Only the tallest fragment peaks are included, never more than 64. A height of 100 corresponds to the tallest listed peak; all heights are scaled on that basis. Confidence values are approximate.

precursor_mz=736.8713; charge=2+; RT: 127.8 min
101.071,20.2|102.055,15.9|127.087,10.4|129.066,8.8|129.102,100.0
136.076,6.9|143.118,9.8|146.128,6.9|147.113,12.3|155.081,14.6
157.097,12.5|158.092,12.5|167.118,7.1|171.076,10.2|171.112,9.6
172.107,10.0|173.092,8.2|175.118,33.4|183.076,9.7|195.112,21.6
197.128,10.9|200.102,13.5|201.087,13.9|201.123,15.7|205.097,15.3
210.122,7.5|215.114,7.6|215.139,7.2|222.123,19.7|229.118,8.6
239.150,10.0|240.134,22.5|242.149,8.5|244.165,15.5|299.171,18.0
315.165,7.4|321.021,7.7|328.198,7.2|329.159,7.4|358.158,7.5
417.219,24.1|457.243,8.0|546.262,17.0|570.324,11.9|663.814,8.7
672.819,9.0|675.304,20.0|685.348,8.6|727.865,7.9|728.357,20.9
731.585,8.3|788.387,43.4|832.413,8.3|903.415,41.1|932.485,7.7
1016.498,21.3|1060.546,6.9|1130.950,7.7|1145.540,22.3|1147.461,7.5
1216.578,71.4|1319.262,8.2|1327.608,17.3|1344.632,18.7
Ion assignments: 175.12 y1 +R, 417.22 y4 +ANG, 546.26 y5 +E, 675.30 y6 +E, 788.39 y7 +L, 903.42 y8 +D, 1016.50 y9 +I, 1145.54 y10 +E, 1216.58 y11 +A, 1344.63 y12 +Q, 672.82 y12^2, 328.20 b3 +KQA, 457.24 b4 +E, 570.32 b5 +I, 685.35 b6 +D, 158.09 y1-NH3, 215.11 y2-NH3, 329.16 y3-NH3, 1327.61 y12-NH3, 663.81 y12-H2O^2, 239.15 b2-H2O, 240.13 b2-NH3, 727.87 prec-H2O^2, 728.36 prec-NH3^2, 172.11 int(QA-CO), 173.09 int(AE-CO), 183.08 int(AE-H2O), 200.10 int(QA), 201.09 int(AE), 201.12 int(ID-CO), 229.12 int(ID), 358.16 int(EID), 101.07 imm Q, 102.06 imm E
Assignment: KQAEIDLEEANGR - confident, 99%
Calculated mass: 1471.7267 Da
Mass error: +0.9 ppm
Matched intensity: 60%
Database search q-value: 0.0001
Order taken from the database: A10-G12

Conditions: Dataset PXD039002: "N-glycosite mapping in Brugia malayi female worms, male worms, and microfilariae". Taxonomy: Brugia malayi. Experimental condition: material: whole worms; time: adult male; treatment: PNGase F deglycosylation in 18O water; extract: total tryptic peptides (no enrichment). Proteolysis was carried out with trypsin. The data come from Q Exactive.